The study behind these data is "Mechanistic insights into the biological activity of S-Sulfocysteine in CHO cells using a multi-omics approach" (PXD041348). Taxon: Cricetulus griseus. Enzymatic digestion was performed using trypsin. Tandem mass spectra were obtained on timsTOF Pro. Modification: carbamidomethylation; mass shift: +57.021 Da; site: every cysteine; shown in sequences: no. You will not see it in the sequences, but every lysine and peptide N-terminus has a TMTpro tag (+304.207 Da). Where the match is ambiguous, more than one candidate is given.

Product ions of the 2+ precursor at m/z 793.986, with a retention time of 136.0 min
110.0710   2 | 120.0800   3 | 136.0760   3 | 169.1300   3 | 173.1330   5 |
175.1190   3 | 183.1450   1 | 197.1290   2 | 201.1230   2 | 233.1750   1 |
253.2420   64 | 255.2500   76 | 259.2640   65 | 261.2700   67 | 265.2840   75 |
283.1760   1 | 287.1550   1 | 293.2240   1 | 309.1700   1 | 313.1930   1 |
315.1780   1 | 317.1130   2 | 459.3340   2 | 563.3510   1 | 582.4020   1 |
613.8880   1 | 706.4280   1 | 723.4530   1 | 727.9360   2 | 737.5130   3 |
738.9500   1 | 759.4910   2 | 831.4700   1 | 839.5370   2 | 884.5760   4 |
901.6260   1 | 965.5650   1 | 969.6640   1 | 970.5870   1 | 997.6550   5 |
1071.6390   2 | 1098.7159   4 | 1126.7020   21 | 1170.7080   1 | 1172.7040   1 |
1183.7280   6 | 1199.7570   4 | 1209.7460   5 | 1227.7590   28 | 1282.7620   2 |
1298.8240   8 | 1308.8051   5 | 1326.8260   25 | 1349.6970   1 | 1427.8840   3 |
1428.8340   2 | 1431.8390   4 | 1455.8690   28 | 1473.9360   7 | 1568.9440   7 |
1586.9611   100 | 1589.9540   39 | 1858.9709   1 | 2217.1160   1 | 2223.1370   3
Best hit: KFLETVEL - 98%
Intensity explained: 34%
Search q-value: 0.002
Neutral mass: 1585.957 Da
Peptide ends: one end was not made by the enzyme
Order not fixed by the main ion series: none
Identified fragments:
120.08: Imm-F
737.51: b(1)
884.58: b(2)
969.66: a(3)
997.66: b(3)
1098.72: a(4)
1126.70: b(4)
1199.76: a(5)
1209.75: b(5)-H2O
1227.76: b(5)
1298.82: a(6)
1308.81: b(6)-H2O
1326.83: b(6)
1455.87: b(7)
1586.96: precursor